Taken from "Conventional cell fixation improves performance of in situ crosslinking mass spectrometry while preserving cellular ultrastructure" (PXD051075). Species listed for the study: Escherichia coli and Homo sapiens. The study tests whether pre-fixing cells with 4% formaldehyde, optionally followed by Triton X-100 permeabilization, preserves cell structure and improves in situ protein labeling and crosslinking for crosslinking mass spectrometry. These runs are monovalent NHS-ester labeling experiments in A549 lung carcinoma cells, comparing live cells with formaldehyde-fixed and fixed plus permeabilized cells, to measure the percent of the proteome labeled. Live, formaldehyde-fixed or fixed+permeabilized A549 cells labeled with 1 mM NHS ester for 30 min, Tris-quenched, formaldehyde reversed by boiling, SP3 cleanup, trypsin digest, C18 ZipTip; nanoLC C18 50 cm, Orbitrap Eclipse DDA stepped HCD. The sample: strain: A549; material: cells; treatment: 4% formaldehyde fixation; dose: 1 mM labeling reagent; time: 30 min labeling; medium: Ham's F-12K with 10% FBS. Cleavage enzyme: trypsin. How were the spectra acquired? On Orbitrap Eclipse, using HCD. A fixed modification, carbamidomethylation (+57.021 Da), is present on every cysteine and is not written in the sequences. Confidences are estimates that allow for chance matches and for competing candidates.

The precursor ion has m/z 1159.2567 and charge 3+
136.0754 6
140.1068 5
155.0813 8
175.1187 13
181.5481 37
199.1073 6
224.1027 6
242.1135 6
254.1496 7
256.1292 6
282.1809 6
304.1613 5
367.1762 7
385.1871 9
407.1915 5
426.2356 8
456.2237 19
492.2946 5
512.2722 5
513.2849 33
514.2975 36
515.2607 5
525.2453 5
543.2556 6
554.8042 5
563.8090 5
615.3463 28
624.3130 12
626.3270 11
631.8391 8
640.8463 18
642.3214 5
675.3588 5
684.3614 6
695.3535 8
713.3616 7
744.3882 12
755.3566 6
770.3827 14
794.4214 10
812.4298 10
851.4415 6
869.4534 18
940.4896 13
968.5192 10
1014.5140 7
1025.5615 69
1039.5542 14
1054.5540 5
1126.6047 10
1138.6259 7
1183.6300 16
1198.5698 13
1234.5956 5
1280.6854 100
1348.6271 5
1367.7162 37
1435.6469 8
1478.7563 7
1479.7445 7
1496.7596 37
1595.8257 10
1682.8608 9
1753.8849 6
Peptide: AVPTWASVQVVDDPGSLASVESPGTPK(prop)ETPIER
Confidence: 90%
Modified residues: propionylation on K27 | Molecular formula: C153H243N39O53 | Calculated monoisotopic mass: 3474.7518 Da | Mass error: -1.0 ppm | Matched intensity: 79% | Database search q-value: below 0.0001 | Protein: Mitotic interactor and substrate of PLK1 (MISP, Q8IVT2) | Location: 263-295 | Neutral mass: 3474.748 Da
Peak identities: 175.1187 -> y1 +R; 304.1613 -> y2 +E; 514.2975 -> y4 +PI; 615.3463 -> y5 +T; 744.3882 -> y6 +E; 1025.5615 -> y8 +PK(prop); 513.2849 -> y8(2+); 1126.6047 -> y9 +T; 563.8090 -> y9(2+); 1183.6300 -> y10 +G; 1280.6854 -> y11 +P; 640.8463 -> y11(2+); 1367.7162 -> y12 +S; 684.3614 -> y12(2+); 1496.7596 -> y13 +E; 1595.8257 -> y14 +V; 1682.8608 -> y15 +S; 1753.8849 -> y16 +A; 1054.5540 -> y20(2+); 626.3270 -> b6; 713.3616 -> b7 +S; 812.4298 -> b8 +V; 940.4896 -> b9 +Q; 1039.5542 -> b10 +V; 1138.6259 -> b11 +V; 554.8042 -> y9-H2O(2+); 631.8391 -> y11-H2O(2+); 675.3588 -> y12-H2O(2+); 1478.7563 -> y13-H2O; 1479.7445 -> y13-NH3; 695.3535 -> b7-H2O; 794.4214 -> b8-H2O; 155.0813 -> PG internal; 199.1073 -> PT internal; 224.1027 -> PGS-H2O internal; 242.1135 -> PGS internal; 256.1292 -> PGT internal; 282.1809 -> PK(prop) internal; 367.1762 -> PTW-H2O internal; 385.1871 -> PTW internal; 426.2356 -> PGSLA internal; 456.2237 -> PTWA internal; 512.2722 -> TPK(prop)E internal; 543.2556 -> PTWAS internal; 642.3214 -> PTWASV internal